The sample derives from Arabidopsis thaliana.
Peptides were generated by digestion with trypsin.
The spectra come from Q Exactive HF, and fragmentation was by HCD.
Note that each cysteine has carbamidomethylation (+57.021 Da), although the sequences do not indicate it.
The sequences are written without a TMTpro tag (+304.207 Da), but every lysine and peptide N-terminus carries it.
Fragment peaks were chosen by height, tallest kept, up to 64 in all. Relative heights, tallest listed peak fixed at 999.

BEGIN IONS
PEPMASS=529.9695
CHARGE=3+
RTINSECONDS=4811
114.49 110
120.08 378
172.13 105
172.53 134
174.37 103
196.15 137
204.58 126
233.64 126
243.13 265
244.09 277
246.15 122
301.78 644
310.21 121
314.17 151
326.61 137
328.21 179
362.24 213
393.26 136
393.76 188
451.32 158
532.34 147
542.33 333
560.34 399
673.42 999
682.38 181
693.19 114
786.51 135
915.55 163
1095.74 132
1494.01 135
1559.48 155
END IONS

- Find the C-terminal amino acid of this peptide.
  Asparagine, symbol N.

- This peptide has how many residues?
  Peptide length = 12 residues.

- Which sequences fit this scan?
    GPTLLEALDQIN (very strong, 99%)

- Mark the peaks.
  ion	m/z
y(2)	246.15
int(LEA)	314.17
b(1)	362.24
a(3)	532.34
b(3)-H2O	542.33
b(3)	560.34
b(4)	673.42
b(5)	786.51
b(6)	915.55

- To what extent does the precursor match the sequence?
  Computed m/z 529.9686, giving +1.7 ppm error.

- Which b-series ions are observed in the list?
  b1, b3, b4, b5 and b6.

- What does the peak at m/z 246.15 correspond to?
  m/z 246.15 is y(2): the last 2 residues (IN), charge 1+.